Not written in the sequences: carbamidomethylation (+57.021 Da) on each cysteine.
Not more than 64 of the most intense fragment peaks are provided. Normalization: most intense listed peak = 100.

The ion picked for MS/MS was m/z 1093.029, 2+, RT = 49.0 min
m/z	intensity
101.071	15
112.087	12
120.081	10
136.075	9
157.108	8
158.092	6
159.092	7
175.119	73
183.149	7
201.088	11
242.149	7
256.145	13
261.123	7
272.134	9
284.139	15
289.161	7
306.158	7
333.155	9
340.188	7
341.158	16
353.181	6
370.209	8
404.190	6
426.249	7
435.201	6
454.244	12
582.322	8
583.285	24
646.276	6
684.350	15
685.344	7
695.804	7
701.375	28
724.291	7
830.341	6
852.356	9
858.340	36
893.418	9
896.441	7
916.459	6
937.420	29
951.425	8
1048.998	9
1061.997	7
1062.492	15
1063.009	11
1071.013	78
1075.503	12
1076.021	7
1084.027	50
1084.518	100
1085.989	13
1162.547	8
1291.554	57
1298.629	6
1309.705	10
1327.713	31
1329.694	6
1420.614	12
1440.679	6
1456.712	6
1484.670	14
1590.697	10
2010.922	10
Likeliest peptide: FGQAATMEGIGAIGGTPPAFNR plus a sodium ion in place of a proton (+21.982 Da), site not determined
ID confidence: 40%
Alternative assignments: other [60%]
Precursor neutral mass: 2184.043 Da
Peak labels:
1084.52,precursor-NH3++
175.12,y1
1084.03,precursor-H2O++
858.34,b8
1327.71,y14
701.38,y6
101.07,imm. Q
684.35,y6-NH3
1484.67,b16
112.09,imm. R-NH3
2010.92,b21
120.08,imm. F
1309.71,y14-H2O
333.16,b3
272.13,y2-NH3
157.11,y1-H2O
289.16,y2
242.15,int. IGA
404.19,b4
353.18,int. GTPP
830.34,a8
158.09,y1-NH3
916.46,y9

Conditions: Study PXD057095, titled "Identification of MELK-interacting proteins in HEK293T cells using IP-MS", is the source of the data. The sample originates from Homo sapiens. The sample: strain: HEK293T; material: cell lysate; extract: anti-FLAG immunoprecipitate, 3×FLAG peptide eluate; time: 48 h after transfection. For digestion, trypsin was used. Acquisition details: instrument Q Exactive HF, fragmentation HCD.